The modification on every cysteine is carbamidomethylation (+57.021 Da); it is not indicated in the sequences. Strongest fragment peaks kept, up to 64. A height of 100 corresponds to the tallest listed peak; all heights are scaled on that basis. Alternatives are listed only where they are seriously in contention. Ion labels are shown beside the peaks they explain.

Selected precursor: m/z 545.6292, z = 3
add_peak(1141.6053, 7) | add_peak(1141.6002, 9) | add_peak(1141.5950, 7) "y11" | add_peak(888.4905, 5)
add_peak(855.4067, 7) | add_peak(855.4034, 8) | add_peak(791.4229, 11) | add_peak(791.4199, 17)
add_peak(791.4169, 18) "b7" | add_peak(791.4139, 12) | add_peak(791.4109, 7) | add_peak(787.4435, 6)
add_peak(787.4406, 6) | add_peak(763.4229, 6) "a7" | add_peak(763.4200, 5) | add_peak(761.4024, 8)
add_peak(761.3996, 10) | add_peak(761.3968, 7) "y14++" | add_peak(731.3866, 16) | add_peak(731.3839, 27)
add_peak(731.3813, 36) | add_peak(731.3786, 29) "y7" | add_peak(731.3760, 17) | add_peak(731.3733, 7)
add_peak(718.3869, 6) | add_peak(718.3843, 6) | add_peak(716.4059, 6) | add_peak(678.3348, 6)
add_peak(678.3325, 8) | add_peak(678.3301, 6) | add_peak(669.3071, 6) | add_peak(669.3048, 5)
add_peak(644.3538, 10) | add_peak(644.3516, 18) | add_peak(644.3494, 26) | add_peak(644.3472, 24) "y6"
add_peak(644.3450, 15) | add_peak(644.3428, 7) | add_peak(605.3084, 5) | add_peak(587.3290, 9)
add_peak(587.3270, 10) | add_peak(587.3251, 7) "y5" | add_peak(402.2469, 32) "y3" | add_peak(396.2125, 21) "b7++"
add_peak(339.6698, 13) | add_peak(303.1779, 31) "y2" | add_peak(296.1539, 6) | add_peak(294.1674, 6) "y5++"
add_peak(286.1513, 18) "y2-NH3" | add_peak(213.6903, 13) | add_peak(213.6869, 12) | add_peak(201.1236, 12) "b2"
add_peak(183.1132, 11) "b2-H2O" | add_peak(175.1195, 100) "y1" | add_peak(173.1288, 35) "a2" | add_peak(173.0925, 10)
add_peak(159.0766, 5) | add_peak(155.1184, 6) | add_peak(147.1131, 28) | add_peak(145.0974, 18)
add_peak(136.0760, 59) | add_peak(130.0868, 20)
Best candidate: LSHRPAELSGGQVQR
Probability correct: 0.99
Modifications: none
Formula: C68H115N25O22
Matched intensity: 39%
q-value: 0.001
Precursor neutral mass: 1633.866 Da
Order taken from the database: H3-R4, P5-E7, G11-Q12

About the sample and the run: Digestion: trypsin. The mass spectrometer was Q Exactive HF.